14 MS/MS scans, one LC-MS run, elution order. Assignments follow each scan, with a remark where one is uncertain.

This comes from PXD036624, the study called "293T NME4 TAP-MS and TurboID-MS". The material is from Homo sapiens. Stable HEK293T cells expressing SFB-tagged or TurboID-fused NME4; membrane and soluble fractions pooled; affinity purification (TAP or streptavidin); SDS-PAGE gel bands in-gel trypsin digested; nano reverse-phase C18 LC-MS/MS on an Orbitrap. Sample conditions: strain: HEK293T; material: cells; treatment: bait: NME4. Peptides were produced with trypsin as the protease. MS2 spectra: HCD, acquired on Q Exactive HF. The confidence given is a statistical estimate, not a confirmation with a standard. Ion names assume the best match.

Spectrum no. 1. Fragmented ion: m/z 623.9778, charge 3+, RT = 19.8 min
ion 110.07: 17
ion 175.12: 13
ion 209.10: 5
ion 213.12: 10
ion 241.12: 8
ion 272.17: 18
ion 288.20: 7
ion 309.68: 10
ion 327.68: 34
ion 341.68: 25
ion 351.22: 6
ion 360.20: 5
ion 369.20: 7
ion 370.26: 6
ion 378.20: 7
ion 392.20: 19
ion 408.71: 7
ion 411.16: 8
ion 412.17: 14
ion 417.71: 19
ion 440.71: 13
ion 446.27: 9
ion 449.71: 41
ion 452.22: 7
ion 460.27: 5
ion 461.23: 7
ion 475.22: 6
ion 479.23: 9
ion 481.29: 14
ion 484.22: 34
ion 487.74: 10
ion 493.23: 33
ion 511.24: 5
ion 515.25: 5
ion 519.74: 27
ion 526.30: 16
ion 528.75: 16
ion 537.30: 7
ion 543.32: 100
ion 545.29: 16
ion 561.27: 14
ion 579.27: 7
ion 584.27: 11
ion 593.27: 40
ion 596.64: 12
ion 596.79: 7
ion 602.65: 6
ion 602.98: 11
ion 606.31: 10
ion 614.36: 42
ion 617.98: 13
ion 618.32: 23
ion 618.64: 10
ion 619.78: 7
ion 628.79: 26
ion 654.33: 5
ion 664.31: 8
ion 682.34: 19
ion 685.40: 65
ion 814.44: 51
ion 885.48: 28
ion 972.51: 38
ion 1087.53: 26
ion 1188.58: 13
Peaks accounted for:
- y(5), 543.32
- y(7), 685.40
- y(8), 814.44
- y(6), 614.36
- b(8)++, 449.71
- b(11)++, 593.27
- y(10), 972.51
- b(9)-H2O++, 484.22
- b(9)++, 493.23
- y(9), 885.48
- b(10)-H2O++, 519.74
- b(12)++, 628.79
- y(11), 1087.53
- b(6)++, 341.68
- b(6), 682.34
- b(7)++, 392.20
- y(5)++, 272.17
- imm(H), 110.07
- b(10)++, 528.75
- y(5)-NH3, 526.30
- b(5), 545.29
- b(5)-CH4SO, 481.29
- b(8)-H2O++, 440.71
- y(1), 175.12
- y(12), 1188.58
- precursor-H2O+++, 617.98
- precursor-CH4SO+++ 13C, 602.98
- b(11)-H2O++, 584.27
- y(4), 446.27
- int GHTD, 411.16
- b(13)++, 664.31
- b(12)-H2O++, 619.78
- y(2), 288.20
- precursor-CH4SO+++, 602.65
Candidates:
#1 RAM[Oxidation]IGHTDSAEAAPGTIR, 0.98
PTMs: oxidation on M3 | Chemical formula: C76H128N26O27S | Observed mass: 1868.912 Da

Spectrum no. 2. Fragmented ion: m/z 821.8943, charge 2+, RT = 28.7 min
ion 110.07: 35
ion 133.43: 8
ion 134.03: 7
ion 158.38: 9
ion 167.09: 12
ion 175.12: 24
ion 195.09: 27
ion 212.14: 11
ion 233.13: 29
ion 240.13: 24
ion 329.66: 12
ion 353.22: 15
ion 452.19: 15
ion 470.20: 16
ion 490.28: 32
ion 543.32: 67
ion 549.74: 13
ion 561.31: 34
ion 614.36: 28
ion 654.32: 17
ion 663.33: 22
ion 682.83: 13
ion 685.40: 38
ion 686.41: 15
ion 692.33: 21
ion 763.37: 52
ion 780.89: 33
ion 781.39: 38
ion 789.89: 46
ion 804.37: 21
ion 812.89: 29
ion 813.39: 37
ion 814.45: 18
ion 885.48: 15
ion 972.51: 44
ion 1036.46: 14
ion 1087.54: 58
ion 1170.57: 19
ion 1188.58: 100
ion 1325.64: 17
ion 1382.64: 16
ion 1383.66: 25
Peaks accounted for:
- y(12), 1188.58
- y(5), 543.32
- y(11), 1087.54
- precursor-CH4SO++, 789.89
- y(10), 972.51
- y(7), 685.40
- precursor-NH3++, 813.39
- imm(H), 110.07
- precursor-H2O++, 812.89
- a(2), 233.13
- y(6), 614.36
- int GH, 195.09
- y(14) 13C, 1383.66
- int AAP, 240.13
- y(1), 175.12
- y(13)++, 663.33
- y(12)-H2O, 1170.57
- y(8), 814.45
- y(13), 1325.64
- y(13)-H2O++, 654.32
- y(14), 1382.64
- y(9), 885.48
- y(14)-H2O++, 682.83
- int GH-CO, 167.09
Candidates:
#1 M[Oxidation]IGHTDSAEAAPGTIR, 0.99
PTMs: oxidation on M1 | Chemical formula: C67H111N21O25S | Observed mass: 1641.774 Da

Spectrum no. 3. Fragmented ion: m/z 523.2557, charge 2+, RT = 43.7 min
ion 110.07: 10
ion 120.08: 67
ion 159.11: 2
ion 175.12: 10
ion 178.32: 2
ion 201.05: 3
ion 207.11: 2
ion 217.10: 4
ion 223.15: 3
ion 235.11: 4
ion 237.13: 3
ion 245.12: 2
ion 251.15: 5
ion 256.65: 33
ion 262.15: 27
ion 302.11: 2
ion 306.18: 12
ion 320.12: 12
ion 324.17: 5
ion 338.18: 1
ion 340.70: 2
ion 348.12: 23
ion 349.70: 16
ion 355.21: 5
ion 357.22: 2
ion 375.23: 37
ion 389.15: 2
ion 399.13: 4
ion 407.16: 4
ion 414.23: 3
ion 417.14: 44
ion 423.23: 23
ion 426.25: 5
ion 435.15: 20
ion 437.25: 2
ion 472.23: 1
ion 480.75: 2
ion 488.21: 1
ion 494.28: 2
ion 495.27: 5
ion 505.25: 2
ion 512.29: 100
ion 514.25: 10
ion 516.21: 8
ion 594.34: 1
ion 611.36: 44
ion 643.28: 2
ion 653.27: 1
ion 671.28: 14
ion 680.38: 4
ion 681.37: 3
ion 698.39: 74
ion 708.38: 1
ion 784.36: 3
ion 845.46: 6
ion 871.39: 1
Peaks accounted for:
- y(4), 512.29
- y(6), 698.39
- imm(F), 120.08
- b(4)-H2O, 417.14
- y(5), 611.36
- y(3), 375.23
- y(4)++, 256.65
- y(2), 262.15
- b(3), 348.12
- y(7)++, 423.23
- b(4), 435.15
- y(6)++, 349.70
- b(6), 671.28
- a(3), 320.12
- y(5)++, 306.18
- y(1), 175.12
- precursor-H2O++, 514.25
- imm(H), 110.07
- b(5)-H2O, 516.21
- y(7), 845.46
- int HI, 251.15
- y(4)-NH3, 495.27
- int SVH, 324.17
- y(6)-H2O, 680.38
- int FS-H2O, 217.10
- int FS, 235.11
- a(4), 407.16
- y(6)-NH3, 681.37
- int HI-CO, 223.15
- b(7), 784.36
- int VH, 237.13
- y(7)-H2O++, 414.23
- b(2), 201.05
- a(6), 643.28
- int SVHI, 437.25
- y(4)-H2O, 494.28
- y(2)-NH3, 245.12
- y(3)-H2O, 357.22
- y(6)-H2O++, 340.70
- int FS-CO, 207.11
- y(8)++, 480.75
- int HIS, 338.18
- b(8), 871.39
- y(5)-NH3, 594.34
- y(8)-NH3++, 472.23
- b(6)-H2O, 653.27
Candidates:
#1 [Formyl]-GDFSVHISR, 0.90
PTMs: formylation on the N-terminus | Chemical formula: C45H68N14O15 | Observed mass: 1044.497 Da

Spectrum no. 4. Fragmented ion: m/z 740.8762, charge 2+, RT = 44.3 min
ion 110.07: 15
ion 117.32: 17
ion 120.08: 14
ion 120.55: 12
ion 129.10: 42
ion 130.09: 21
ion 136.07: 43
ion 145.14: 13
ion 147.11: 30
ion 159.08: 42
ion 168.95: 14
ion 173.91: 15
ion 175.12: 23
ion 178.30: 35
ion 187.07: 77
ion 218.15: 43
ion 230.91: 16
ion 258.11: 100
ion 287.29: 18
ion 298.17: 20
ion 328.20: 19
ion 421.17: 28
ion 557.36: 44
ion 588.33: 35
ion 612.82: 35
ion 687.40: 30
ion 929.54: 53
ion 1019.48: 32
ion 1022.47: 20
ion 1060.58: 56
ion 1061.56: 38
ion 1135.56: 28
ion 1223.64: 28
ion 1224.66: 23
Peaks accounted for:
- b(3), 258.11
- b(2), 187.07
- y(9), 1060.58
- y(8), 929.54
- y(2), 218.15
- imm(Y), 136.07
- a(2), 159.08
- y(1)-H2O, 129.10
- y(5), 588.33
- y(1), 147.11
- y(6), 687.40
- b(4), 421.17
- y(10), 1223.64
- y(1)-NH3, 130.09
- b(9), 1022.47
- y(3)-H2O, 328.20
Candidates:
#1 DAAYMNKVELQAK, 0.99
PTMs: none | Chemical formula: C64H105N17O21S | Observed mass: 1479.738 Da

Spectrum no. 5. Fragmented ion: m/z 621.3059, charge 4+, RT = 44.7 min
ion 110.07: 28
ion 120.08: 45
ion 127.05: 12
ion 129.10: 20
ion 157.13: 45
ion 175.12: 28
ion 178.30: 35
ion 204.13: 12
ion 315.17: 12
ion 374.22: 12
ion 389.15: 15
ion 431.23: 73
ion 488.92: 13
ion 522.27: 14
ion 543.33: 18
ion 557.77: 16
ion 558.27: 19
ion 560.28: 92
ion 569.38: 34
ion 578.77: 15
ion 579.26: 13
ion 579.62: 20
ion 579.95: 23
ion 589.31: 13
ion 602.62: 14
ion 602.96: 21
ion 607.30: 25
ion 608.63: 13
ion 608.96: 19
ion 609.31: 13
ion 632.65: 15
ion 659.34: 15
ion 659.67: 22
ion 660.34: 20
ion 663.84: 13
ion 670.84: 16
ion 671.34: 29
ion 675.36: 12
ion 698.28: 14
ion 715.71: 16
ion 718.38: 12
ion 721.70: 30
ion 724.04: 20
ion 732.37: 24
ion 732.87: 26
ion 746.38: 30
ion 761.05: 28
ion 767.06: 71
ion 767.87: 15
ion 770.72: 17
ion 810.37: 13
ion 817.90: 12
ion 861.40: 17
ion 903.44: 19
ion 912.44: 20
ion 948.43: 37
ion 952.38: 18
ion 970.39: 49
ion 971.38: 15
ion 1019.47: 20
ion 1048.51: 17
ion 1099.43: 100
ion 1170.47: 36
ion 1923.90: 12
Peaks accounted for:
- y(5), 560.28
- y(4), 431.23
- imm(F), 120.08
- y(9), 948.43
- y(7), 746.38
- y(20)+++, 721.70
- y(1), 175.12
- imm(H), 110.07
- b(13)++ 13C, 732.87
- b(11)++, 607.30
- b(13)++, 732.37
- b(16)+++ 13C, 579.95
- y(18)+++, 659.67
- b(17)++, 912.44
- y(10), 1019.47
- b(16)+++, 579.62
- b(17)+++ 13C, 608.96
- b(10)++ 13C, 558.27
- b(17)-H2O++, 903.44
- y(21)+++, 770.72
- y(8), 861.40
- b(10)++, 557.77
- b(4)-H2O, 389.15
- y(6), 659.34
- y(11)++, 578.77
- b(12)++, 663.84
- b(17)+++, 608.63
- y(3), 374.22
Candidates:
#1 GDFSVHISRN[Deamidated]VIHASDSVEGAQR, 0.90
PTMs: deamidation on N10 | Chemical formula: C104H164N34O37 | Observed mass: 2481.194 Da

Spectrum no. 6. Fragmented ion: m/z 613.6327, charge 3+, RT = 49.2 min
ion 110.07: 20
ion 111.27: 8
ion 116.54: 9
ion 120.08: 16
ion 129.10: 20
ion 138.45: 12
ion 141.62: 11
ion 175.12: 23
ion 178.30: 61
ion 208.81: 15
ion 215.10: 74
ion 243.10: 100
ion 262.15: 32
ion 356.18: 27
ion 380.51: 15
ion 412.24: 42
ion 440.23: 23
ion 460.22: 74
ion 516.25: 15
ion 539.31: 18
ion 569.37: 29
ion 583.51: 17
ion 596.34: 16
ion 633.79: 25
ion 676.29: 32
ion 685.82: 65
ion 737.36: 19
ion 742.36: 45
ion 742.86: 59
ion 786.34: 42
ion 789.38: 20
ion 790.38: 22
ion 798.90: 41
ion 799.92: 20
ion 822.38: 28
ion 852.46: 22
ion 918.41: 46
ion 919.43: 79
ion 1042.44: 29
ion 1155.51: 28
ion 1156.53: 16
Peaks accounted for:
- b(2), 243.10
- a(2), 215.10
- y(11)++, 685.82
- y(12)++ 13C, 742.86
- y(12)++, 742.36
- y(6), 786.34
- y(13)++, 798.90
- y(2), 262.15
- b(3), 356.18
- y(10)-NH3++, 633.79
- y(1), 175.12
- y(13)-NH3++, 790.38
- imm(H), 110.07
- b(13)++, 789.38
Candidates:
#1 [Delta:H(2)C(2)]-SELLSQLQQHEEESR, 0.55
#2 none of these, 0.45
Observed mass: 1837.876 Da

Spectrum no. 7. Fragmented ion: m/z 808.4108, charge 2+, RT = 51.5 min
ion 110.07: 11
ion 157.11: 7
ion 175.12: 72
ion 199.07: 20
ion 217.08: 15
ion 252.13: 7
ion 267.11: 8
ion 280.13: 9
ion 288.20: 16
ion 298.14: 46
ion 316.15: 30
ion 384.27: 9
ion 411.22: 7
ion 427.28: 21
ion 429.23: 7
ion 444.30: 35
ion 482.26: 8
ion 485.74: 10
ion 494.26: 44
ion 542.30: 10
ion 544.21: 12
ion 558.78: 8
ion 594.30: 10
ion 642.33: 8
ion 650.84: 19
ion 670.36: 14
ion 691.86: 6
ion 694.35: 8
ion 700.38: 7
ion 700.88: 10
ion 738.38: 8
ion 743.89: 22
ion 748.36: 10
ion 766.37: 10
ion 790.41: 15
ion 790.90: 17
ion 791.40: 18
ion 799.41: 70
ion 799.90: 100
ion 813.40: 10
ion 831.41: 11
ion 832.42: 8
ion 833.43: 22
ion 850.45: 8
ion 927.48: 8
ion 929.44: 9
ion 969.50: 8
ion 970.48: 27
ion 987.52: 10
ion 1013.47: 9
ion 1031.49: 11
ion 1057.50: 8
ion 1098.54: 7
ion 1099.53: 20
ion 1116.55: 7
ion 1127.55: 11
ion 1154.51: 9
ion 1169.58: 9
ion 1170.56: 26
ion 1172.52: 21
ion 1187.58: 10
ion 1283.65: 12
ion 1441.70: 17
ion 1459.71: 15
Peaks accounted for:
- precursor-NH3++, 799.90
- y(1), 175.12
- precursor-H2O++, 799.41
- b(3)-H2O, 298.14
- y(7)++, 494.26
- y(3), 444.30
- b(3), 316.15
- y(7)-NH3, 970.48
- y(9)-NH3, 1170.56
- y(12)++, 743.89
- y(6)-NH3, 833.43
- b(10), 1172.52
- y(3)-NH3, 427.28
- b(2)-H2O, 199.07
- y(8)-NH3, 1099.53
- y(10)++, 650.84
- b(12), 1441.70
- b(2), 217.08
- y(5)-NH3, 670.36
- int HYQD, 544.21
- y(10)-NH3, 1283.65
- imm(H), 110.07
- b(7), 766.37
- y(9), 1187.58
- y(7), 987.52
- y(4)-NH3, 542.30
- b(7)-H2O, 748.36
- y(9)++, 594.30
- y(11)++ 13C, 700.88
- y(7)-NH3++, 485.74
- y(9)-H2O, 1169.58
- b(8), 929.44
- b(10)-H2O, 1154.51
- a(7), 738.38
- b(5)-H2O, 482.26
- b(9), 1057.50
- y(8)++, 558.78
- int EH, 267.11
- y(10)-NH3++, 642.33
- y(6), 850.45
- y(7)-H2O, 969.50
- y(8), 1116.55
- b(4), 429.23
- y(1)-H2O, 157.11
- y(8)-H2O, 1098.54
- y(11)++, 700.38
- b(4)-H2O, 411.22
- y(11)-NH3++, 691.86
Candidates:
#1 ESVLAEHYQDLRR, 0.99
PTMs: none | Chemical formula: C69H110N22O23 | Observed mass: 1614.807 Da

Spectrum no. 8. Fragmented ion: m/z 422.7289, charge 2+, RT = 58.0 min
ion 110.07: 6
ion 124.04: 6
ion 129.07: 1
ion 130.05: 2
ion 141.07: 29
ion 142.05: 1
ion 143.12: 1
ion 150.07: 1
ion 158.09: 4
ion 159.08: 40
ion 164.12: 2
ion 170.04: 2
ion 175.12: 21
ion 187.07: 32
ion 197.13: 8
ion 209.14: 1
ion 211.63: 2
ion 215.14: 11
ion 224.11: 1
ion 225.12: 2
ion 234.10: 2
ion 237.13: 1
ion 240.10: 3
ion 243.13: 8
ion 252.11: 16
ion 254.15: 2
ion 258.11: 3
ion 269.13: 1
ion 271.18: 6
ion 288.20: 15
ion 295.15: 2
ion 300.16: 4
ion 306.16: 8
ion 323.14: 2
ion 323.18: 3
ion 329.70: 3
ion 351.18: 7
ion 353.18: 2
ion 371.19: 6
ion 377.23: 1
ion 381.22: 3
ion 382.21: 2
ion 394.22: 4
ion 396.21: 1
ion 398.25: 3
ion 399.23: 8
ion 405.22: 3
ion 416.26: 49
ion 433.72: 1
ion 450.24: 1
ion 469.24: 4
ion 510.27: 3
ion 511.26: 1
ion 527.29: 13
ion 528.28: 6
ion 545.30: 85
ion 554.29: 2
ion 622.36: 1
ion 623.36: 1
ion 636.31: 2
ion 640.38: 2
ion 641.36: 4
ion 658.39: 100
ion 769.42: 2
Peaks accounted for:
- y(6), 658.39
- y(5), 545.30
- y(4), 416.26
- a(2), 159.08
- b(2), 187.07
- y(1), 175.12
- y(2), 288.20
- y(5)-H2O, 527.29
- int LE-CO, 215.14
- y(4)-NH3, 399.23
- int LE, 243.13
- y(2)-NH3, 271.18
- int LEAG, 371.19
- b(3), 300.16
- y(6)-NH3, 641.36
- y(1)-NH3, 158.09
- y(6)++, 329.70
- y(4)-H2O, 398.25
- int EAG, 258.11
- int EAG-H2O, 240.10
- int LE-H2O, 225.12
- y(6)-H2O, 640.38
- int AG, 129.07
Candidates:
#1 [Acetyl]-GSLEAGIR, 0.80
#2 none of these, 0.20
Observed mass: 843.443 Da

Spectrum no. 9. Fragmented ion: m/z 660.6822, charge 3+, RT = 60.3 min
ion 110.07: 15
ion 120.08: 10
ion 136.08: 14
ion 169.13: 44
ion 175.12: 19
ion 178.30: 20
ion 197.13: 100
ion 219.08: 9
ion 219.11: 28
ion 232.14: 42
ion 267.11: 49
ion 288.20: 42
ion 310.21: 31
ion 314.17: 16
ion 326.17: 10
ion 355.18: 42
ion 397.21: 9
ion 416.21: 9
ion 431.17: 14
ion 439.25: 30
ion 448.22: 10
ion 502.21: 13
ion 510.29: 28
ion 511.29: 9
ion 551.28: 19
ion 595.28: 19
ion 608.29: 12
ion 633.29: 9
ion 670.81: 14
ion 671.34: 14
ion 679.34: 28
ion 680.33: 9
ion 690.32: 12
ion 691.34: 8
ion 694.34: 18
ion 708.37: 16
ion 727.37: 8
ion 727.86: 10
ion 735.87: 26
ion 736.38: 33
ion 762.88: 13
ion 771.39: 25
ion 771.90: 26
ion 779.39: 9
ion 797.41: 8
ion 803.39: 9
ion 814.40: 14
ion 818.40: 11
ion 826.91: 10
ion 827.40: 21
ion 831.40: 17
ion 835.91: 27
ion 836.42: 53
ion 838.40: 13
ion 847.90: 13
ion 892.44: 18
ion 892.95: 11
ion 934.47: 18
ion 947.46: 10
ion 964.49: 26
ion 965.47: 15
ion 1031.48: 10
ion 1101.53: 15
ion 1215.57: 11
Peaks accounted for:
- b(2), 197.13
- y(7), 836.42
- a(2), 169.13
- y(2), 232.14
- y(13)++ 13C, 736.38
- b(3), 310.21
- b(4), 439.25
- y(12)++, 679.34
- b(5), 510.29
- y(15)++, 835.91
- y(14)++ 13C, 771.90
- y(8), 964.49
- y(13)++, 735.87
- y(14)++, 771.39
- y(15)-NH3++, 827.40
- y(1), 175.12
- y(5), 595.28
- y(9)++, 551.28
- y(6), 708.37
- int LEA, 314.17
- y(9), 1101.53
- imm(H), 110.07
- y(12)-NH3++, 670.81
- y(14)-NH3++, 762.88
- y(10)++, 608.29
- y(10), 1215.57
- y(13)-NH3++ 13C, 727.86
- y(15)-H2O++, 826.91
- y(8)-NH3, 947.46
- imm(F), 120.08
- y(4), 448.22
- y(13)-NH3++, 727.37
- y(6)-NH3, 691.34
Candidates:
#1 [Delta:H(2)C(2)]-LGLEALAANHQQLFTDGR, 0.90
PTMs: an acetaldehyde adduct on the N-terminus | Observed mass: 1979.025 Da

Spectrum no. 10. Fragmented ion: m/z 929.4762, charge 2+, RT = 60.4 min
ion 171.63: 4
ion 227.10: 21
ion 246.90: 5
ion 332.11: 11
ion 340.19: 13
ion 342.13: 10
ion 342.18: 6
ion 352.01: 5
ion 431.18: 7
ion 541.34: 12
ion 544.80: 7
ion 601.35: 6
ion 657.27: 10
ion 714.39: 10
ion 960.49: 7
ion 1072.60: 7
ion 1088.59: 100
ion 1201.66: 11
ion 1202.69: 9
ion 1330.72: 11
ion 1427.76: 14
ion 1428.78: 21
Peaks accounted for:
- y(9), 1088.59
- int PE, 227.10
- y(12), 1427.76
- int PEL, 340.19
- y(5), 541.34
- int SED, 332.11
- y(10), 1201.66
- y(11), 1330.72
- b(6), 657.27
- y(12)++, 714.39
- int EDP, 342.13
- y(9)++, 544.80
- b(4), 431.18
- y(10)++, 601.35
Candidates:
#1 VSEDPELPYMRPPLSK, 0.90
PTMs: none | Chemical formula: C83H132N20O26S | Observed mass: 1856.938 Da

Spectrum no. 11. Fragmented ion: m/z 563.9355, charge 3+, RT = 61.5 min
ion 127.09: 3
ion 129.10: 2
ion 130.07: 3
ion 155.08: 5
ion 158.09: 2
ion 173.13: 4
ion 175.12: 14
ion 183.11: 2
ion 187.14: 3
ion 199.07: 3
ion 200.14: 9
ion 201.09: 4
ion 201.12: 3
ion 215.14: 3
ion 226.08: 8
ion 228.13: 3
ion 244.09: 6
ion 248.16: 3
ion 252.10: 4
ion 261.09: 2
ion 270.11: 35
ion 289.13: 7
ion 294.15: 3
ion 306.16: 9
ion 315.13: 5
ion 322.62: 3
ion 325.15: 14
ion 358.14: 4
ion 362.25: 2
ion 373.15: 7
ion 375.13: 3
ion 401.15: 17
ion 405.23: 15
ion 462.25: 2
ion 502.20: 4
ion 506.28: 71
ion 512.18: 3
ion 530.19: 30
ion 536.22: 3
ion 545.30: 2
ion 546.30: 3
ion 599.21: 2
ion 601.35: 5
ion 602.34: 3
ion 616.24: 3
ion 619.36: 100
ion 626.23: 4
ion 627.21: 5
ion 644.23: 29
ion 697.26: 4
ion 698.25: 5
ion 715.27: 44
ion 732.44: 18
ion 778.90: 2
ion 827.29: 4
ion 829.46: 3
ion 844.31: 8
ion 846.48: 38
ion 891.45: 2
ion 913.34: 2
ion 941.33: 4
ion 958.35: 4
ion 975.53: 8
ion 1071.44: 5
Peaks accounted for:
- y(5), 619.36
- y(4), 506.28
- b(7), 715.27
- y(7), 846.48
- b(3), 270.11
- b(5), 530.19
- b(6), 644.23
- y(6), 732.44
- b(4), 401.15
- y(3), 405.23
- y(1), 175.12
- int NI-CO, 200.14
- y(2), 306.16
- int EN-H2O, 226.08
- y(8), 975.53
- b(8), 844.31
- y(2)-NH3, 289.13
- a(4), 373.15
- int EN, 244.09
- int ENA, 315.13
- b(2), 155.08
- b(10), 1071.44
- b(7)-NH3, 698.25
- y(5)-H2O, 601.35
- b(6)-NH3, 627.21
- b(9)-NH3, 941.33
- b(7)-H2O, 697.26
- b(8)-NH3, 827.29
- b(3)-H2O, 252.10
- b(9), 958.35
- a(5), 502.20
- int AE, 201.09
- int TV-CO, 173.13
- b(6)-H2O, 626.23
- y(7)-NH3, 829.46
- b(5)-H2O, 512.18
- int LT-CO, 187.14
- a(2), 127.09
- int NI, 228.13
- a(6), 616.24
- int TV, 201.12
- int LT, 215.14
- int MEN, 375.13
- y(1)-NH3, 158.09
- int ME, 261.09
- int TV-H2O, 183.11
Candidates:
#1 [Delta:H(2)C(2)]-AGDMENAENILTVMR, 0.85
#2 none of these, 0.15
PTMs: an acetaldehyde adduct on the N-terminus | Observed mass: 1688.785 Da

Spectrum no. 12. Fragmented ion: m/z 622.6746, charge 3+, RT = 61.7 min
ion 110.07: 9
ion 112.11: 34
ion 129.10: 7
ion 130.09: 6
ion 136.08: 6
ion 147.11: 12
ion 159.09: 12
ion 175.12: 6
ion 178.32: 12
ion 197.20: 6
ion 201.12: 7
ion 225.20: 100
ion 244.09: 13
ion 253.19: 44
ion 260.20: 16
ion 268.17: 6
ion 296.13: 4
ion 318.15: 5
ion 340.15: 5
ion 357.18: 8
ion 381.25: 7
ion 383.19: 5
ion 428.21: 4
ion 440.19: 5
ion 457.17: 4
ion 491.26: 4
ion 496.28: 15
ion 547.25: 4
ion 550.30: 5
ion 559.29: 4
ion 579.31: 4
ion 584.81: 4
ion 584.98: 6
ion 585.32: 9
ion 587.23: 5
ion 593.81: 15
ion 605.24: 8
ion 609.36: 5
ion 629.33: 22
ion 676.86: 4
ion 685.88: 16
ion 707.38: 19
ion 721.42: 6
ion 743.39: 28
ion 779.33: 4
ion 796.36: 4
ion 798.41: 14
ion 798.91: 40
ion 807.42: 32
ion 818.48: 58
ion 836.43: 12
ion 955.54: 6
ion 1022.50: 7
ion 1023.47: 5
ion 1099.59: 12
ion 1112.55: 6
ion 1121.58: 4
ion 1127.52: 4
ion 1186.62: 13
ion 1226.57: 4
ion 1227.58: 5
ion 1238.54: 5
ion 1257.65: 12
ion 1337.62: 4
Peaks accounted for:
- a(2), 225.20
- y(7), 818.48
- b(2), 253.19
- y(15)-NH3++, 798.91
- a(1), 112.11
- y(15)++, 807.42
- y(14)++, 743.39
- y(12)++, 629.33
- y(13)++, 685.88
- y(2), 260.20
- b(4), 496.28
- y(11)++, 593.81
- y(15)-H2O++, 798.41
- y(11), 1186.62
- int QD, 244.09
- y(12), 1257.65
- y(1), 147.11
- y(10), 1099.59
- imm(H), 110.07
- int LQD, 357.18
- y(1)-H2O, 129.10
- b(3), 381.25
- y(6), 721.42
- y(1)-NH3, 130.09
- y(8), 955.54
- b(5), 609.36
- y(10)++, 550.30
- int PFSQV, 559.29
- y(11)-H2O++, 584.81
Candidates:
#1 [Delta:H(2)C(2)]-ILQDIASGSHPFSQVLK, 0.75
#2 none of these, 0.25
Observed mass: 1865.002 Da

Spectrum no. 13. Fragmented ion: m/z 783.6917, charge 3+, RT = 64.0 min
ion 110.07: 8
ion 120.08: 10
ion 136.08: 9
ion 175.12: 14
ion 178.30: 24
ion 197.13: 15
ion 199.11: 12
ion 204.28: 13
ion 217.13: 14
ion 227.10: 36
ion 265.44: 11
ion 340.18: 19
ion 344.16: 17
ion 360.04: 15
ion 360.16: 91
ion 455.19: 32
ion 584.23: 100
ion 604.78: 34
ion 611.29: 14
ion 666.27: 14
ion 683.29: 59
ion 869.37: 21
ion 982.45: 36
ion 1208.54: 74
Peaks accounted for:
- b(5), 584.23
- int PFD, 360.16
- y(9), 1208.54
- b(6), 683.29
- int PE, 227.10
- y(7), 982.45
- y(9)++, 604.78
- b(4), 455.19
- y(6), 869.37
- int PEL, 340.18
- int VP, 197.13
- b(6)-NH3, 666.27
- int PE-CO, 199.11
- imm(F), 120.08
- imm(Y), 136.08
Candidates:
#1 [Delta:H(2)C(2)]-EGNQEVPFDVPELWYEDEK, 0.40
#2 none of these, 0.60
Observed mass: 2348.053 Da

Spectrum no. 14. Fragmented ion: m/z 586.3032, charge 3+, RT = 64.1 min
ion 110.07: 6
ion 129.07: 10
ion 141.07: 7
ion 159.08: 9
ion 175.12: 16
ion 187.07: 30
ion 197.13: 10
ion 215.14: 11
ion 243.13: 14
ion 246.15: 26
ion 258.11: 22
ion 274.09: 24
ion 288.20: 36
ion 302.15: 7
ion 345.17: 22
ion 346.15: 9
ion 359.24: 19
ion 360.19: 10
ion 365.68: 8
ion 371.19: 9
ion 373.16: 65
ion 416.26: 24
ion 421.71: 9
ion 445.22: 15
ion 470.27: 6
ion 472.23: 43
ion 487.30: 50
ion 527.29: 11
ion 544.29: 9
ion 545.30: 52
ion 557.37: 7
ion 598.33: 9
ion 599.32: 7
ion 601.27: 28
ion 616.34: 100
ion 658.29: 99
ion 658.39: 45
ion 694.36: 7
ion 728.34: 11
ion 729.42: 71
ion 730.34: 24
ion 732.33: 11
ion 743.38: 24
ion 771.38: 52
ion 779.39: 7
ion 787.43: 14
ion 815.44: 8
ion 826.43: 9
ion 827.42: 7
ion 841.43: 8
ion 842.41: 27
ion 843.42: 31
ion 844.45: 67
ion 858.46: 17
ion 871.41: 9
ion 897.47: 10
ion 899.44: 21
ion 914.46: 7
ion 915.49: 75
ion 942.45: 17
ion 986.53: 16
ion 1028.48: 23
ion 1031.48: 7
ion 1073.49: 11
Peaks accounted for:
- y(6), 729.42
- y(4), 545.30
- b(6), 771.38
- y(5), 658.39
- a(6), 743.38
- b(8), 1028.48
- b(7), 899.44
- y(7), 858.46
- y(8), 986.53
- y(1), 175.12
- y(4)-H2O, 527.29
- int QIE, 371.19
Candidates:
#1 EE[Dehydrated]M[Oxidation]KRVQEALQIER, 0.20
#2 E[Dehydrated]EM[Oxidation]KRVQEALQIER, 0.20
#3 none of these, 0.60
The site of the modification is ambiguous.
Observed mass: 1755.888 Da